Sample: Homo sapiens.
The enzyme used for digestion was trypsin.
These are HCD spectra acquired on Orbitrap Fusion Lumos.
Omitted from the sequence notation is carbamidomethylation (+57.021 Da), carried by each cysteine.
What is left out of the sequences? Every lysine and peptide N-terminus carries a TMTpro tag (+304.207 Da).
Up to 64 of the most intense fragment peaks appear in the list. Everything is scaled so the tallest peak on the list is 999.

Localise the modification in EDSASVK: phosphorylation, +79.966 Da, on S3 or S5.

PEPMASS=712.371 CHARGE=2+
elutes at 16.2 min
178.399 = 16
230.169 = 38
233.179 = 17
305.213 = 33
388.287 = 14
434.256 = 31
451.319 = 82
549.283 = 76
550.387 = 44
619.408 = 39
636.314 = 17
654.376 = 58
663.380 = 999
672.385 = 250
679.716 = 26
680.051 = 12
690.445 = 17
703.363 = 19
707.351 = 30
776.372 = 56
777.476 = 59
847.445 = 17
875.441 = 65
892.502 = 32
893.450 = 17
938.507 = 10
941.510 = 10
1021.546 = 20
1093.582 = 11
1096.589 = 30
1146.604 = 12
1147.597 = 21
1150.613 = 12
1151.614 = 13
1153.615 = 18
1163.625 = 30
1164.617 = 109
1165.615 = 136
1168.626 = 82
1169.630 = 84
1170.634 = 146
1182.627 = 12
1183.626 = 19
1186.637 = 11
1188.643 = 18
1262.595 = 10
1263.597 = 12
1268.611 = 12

With the modification on S5 there is a fit to b3 at 636.314 and b4 at 707.351; with it on S3 there is not. The peptide is EDSAS[+79.9663]VK; the site is S5.

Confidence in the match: almost certain, 99%
Interpreted peaks: prec-H3PO4++ 663.38, y1 451.32, b2 549.28, y5-H3PO4 777.48, b5-H3PO4 776.37, y2 550.39, y3-H3PO4 619.41, whole tag 305.21, y6-H3PO4 892.50, b1 434.26, b4 707.35, prec-H2O++ 703.36, b3 636.31, y4-H3PO4 690.45